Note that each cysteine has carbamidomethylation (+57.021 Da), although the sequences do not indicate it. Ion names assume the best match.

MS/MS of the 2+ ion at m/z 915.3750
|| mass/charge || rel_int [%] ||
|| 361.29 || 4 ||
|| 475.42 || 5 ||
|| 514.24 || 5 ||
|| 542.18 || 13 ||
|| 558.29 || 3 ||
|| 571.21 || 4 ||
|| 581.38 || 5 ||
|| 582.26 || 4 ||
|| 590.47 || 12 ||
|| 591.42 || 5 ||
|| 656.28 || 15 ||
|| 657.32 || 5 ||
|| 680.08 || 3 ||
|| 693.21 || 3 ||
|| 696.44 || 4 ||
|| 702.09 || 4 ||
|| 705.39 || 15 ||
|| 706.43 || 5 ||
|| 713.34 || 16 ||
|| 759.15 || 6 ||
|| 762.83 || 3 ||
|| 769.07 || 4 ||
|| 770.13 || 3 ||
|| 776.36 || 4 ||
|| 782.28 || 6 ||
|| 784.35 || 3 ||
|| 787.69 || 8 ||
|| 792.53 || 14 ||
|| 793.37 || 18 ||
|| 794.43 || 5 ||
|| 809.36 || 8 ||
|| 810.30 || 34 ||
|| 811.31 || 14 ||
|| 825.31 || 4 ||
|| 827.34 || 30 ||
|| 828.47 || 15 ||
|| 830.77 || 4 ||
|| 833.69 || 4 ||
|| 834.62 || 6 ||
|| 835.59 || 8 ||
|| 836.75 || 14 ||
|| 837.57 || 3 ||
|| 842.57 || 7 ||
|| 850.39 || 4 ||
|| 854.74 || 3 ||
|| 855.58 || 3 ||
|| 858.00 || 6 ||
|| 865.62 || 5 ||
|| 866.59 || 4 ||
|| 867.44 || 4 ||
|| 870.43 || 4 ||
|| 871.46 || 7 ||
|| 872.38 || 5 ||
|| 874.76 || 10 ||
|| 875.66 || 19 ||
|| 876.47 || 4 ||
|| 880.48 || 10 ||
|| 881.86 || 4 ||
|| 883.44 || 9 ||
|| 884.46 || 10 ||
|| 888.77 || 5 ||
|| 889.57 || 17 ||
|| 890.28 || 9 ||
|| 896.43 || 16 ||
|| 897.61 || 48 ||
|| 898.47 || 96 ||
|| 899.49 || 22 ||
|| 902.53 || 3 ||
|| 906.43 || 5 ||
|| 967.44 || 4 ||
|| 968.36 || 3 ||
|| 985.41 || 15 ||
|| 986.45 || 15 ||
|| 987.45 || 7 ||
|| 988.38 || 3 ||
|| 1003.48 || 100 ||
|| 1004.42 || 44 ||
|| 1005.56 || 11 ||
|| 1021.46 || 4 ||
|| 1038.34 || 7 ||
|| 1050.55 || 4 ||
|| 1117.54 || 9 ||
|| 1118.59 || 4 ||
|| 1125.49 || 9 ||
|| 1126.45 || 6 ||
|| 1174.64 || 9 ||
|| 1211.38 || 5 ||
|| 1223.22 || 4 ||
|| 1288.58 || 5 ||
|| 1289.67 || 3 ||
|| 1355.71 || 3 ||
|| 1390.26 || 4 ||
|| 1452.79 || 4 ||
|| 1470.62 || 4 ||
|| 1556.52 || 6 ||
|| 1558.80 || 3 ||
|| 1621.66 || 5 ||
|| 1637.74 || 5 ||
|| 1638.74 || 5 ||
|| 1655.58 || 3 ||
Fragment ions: no assignments
Likeliest peptide: none found
Neutral mass: 1828.735 Da

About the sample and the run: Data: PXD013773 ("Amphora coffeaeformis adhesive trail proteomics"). Derived from Amphora coffeiformis. Sample conditions: material: adhesive trail material. For digestion, trypsin was used. Fragmentation used: CID. Fragment m/z values are accurate only to about 0.5.